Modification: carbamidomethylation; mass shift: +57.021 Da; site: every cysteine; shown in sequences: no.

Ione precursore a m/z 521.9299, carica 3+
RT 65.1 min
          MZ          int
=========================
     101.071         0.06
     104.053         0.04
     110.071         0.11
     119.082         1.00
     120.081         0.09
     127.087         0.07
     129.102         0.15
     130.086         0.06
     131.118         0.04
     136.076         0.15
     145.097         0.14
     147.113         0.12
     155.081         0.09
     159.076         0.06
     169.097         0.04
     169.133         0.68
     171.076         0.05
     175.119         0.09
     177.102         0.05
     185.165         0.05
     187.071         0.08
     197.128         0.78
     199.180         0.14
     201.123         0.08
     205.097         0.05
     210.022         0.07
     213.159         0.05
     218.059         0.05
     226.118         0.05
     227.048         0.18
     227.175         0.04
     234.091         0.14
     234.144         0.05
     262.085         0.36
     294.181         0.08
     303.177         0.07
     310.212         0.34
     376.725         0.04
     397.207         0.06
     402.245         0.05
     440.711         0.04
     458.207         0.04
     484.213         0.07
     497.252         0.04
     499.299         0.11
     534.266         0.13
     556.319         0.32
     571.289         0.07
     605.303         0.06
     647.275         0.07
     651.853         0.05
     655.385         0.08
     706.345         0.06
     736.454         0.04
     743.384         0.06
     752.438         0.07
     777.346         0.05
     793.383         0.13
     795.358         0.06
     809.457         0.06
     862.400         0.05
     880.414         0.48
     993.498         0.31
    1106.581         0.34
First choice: TCPVIISSTAHYSK
Est. probability: 0.90
Alternatives: none in contention
Modified residues: only the fixed ones | Chemical formula: C68H110N18O22S | Calculated mass: 1562.7763 Da | Backbone bonds with an ion: 11 of 13 | Protein: Threonine synthase-like 1 (THNSL1, Q8IYQ7) | Position in protein: 657-670 | Precursor neutral mass: 1562.768 Da | Order not fixed by the main ion series: T1-C2, P3-V4
Marked peaks:
y1 +K 147.113
y2 +S 234.144
y3 +Y 397.207
y4 +H 534.266
y5 +A 605.303
y6 +T 706.345
y7 +S 793.383
y8 +S 880.414
y8^2 440.711
y9 +I 993.498
y9^2 497.252
y10 +I 1106.581
y12^2 +PV 651.853
b2 +TC 262.085
b4 +PV 458.207
b5 +I 571.289
y1-18 129.102
y1-17 130.086
y8-18 862.400
a2 234.091
int(PVI) 310.212
imm(H) 110.071
imm(Y) 136.076

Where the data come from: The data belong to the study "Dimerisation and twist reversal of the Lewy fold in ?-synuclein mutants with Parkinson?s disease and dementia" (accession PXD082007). Source organism: Homo sapiens. Experimental condition: material: brain; extract: sarkosyl-insoluble fraction; clinical group: Parkinson's disease; method: label-free LC-MS/MS, Q Exactive Plus. Digestion protease: trypsin. Fragmentation = HCD.